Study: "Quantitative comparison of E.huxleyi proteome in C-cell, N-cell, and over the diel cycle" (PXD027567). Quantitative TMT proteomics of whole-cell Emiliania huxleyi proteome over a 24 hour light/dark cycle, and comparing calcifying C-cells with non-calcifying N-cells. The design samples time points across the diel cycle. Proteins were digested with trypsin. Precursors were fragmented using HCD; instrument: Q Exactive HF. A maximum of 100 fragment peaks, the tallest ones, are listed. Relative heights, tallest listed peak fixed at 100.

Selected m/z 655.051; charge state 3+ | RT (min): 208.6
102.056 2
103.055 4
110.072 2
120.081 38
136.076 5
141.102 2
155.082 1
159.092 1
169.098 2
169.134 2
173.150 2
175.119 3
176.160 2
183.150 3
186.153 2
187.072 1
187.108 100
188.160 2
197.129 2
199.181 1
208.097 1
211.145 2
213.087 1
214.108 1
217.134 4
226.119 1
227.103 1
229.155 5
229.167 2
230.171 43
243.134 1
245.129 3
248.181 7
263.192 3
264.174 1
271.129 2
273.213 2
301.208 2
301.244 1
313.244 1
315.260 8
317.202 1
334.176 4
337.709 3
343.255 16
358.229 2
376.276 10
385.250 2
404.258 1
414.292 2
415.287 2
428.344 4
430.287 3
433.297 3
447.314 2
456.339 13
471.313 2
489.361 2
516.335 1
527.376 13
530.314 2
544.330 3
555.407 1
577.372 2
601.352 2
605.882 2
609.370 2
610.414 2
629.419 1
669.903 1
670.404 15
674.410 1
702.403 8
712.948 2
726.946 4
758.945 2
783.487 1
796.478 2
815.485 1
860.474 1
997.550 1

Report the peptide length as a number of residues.
A total of 14 residues.

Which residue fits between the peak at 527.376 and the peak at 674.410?
Here the gap is 147.034, a match for methionine (M) with oxidation with its residue mass of 147.035.

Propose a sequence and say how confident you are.
(tmt)-LIAM(ox)ADK(tmt)GELLFPA (confident)

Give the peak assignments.
- E immonium, 102.056
- F immonium, 120.081
- y(2)-H2O, 169.098
- internal AD, 187.072
- y(2), 187.108
- internal FP-CO, 217.134
- tag ion, 230.171
- internal EL, 243.134
- internal FP, 245.129
- a(1), 315.260
- y(3), 334.176
- b(1), 343.255
- internal K(tmt)G, 415.287
- a(2), 428.344
- b(2), 456.339
- b(3), 527.376
- internal DK(tmt)G, 530.314
- internal ADK(tmt), 544.330
- internal ADK(tmt)G, 601.352
- b(7)^2+, 609.370
- b(4)-CH4SO, 610.414
- b(4), 674.410
- b(9)^2+, 702.403
- b(10)^2+, 758.945
- b(6)-CH4SO, 796.478
- b(11)^2+, 815.485
- b(6), 860.474